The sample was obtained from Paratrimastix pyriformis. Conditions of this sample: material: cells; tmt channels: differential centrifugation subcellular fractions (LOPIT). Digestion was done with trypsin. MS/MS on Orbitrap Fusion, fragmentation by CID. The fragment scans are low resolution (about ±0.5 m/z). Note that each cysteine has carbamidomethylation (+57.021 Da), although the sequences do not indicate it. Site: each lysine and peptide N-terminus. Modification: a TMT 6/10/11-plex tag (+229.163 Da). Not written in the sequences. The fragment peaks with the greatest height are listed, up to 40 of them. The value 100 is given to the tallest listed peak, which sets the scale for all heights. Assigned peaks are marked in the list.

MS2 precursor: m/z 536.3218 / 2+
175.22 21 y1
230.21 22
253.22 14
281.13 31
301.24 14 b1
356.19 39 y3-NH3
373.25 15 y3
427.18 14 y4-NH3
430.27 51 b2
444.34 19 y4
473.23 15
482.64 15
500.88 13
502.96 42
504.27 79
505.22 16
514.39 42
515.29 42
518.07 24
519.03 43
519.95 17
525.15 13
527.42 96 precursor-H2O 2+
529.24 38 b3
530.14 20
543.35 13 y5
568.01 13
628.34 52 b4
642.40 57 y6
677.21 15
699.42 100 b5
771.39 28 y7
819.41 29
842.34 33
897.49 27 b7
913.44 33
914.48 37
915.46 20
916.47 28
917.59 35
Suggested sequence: AQ(deam)VVAPTR (0.99)
Molecular formula: C44[13C]4H83N12[15N]O14 | Monoisotopic mass: 1070.6287 Da | Intensity explained: 46% | Backbone bonds with an ion: 6 of 7 | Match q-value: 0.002 | Protein match: Uncharacterized protein (PAPYR_7429, A0ABQ8UD02) | Species: Paratrimastix pyriformis